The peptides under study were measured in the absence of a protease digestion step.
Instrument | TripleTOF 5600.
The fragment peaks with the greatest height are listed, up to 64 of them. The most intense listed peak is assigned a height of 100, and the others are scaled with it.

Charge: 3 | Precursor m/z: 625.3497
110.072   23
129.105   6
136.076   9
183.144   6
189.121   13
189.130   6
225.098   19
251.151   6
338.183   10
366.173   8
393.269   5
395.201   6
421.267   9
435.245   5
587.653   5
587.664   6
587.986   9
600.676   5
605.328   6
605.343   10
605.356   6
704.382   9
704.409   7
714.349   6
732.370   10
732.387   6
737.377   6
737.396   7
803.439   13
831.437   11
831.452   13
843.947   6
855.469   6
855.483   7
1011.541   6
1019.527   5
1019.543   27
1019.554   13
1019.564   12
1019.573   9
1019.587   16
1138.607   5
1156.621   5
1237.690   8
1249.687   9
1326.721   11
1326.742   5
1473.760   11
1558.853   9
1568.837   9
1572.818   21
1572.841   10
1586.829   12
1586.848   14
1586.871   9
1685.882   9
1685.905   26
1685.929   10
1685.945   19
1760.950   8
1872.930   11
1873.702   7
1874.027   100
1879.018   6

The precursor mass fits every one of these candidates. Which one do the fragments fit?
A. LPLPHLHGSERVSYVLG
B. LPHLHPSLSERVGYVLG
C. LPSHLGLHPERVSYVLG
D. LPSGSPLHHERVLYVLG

LPSHLGLHPERVSYVLG, choice C. b and y ions that find a matching peak: 6 for A, 4 for B, 11 for C and 5 for D.

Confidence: confident
Labelled peaks: 110.072 (H immonium) | 136.076 (Y immonium) | 183.144 (a2) | 189.121 (y2) | 338.183 (internal-SHL) | 395.201 (internal-SHLG) | 435.245 (b4) | 587.653 (y16+++) | 587.986 (y16+++ isotope) | 605.343 (b6) | 732.370 (internal-PERVSY) | 855.483 (b8) | 1019.554 (y9) | 1138.607 (y10-H2O) | 1156.621 (y10) | 1237.690 (b11) | 1326.721 (y12) | 1558.853 (y14-H2O) | 1568.837 (b14-H2O) | 1586.848 (b14) | 1685.905 (b15) | 1760.950 (y16) | 1874.027 (prec)